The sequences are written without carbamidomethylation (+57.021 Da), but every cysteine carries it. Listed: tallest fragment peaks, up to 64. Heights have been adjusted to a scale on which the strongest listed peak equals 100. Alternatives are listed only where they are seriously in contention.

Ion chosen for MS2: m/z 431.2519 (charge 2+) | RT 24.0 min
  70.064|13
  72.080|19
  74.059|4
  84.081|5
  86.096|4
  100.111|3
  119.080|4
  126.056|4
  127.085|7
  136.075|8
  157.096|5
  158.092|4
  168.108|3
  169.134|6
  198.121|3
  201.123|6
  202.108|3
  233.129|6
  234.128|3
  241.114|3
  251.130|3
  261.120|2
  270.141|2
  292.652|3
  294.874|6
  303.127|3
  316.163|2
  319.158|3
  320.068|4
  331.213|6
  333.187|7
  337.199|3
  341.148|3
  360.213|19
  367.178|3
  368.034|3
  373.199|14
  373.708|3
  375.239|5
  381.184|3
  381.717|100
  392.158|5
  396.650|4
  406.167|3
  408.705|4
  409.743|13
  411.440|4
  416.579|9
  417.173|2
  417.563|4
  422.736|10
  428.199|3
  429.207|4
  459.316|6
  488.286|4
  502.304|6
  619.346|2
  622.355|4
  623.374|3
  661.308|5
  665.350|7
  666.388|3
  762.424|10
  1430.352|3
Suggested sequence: VPYK[Carbamyl]GVR (85%) or none of these (15%)
Formula: C39H64N12O10; Mass error: +2.8 ppm; Share of listed intensity explained: 48%; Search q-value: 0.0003; Protein match: 2-oxo acid dehydrogenase subunit E2 (pdhC, I3R8Q8); Location: 274-280
Peak identities:
mz,ion
381.717,y(6) 2+
72.080,imm(V)
373.199,y(6)-NH3 2+
70.064,imm(P)
762.424,y(6)
422.736,precursor-NH3 2+
136.075,imm(Y)
333.187,y(5) 2+
331.213,y(3)
502.304,y(4)
169.134,a(2)
157.096,internal-GV
158.092,y(1)-NH3

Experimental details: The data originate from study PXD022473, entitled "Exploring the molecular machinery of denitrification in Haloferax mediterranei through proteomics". The sample is from Haloferax mediterranei ATCC 33500. Sample conditions: strain: R-4 (ATCC 33500); material: membrane fraction (detergent micelles); genotype: wild type; treatment: anaerobic with 50 mM nitrate (denitrifying); time: 6 days anaerobic incubation; medium: 20% salt water with 0.5% yeast extract; extract: Triton X-100 solubilised membrane proteins; method: reversed-phase peptide LC, positive ESI QTOF, Auto MS/MS. Protein digestion was performed with trypsin. Fragmentation = CID.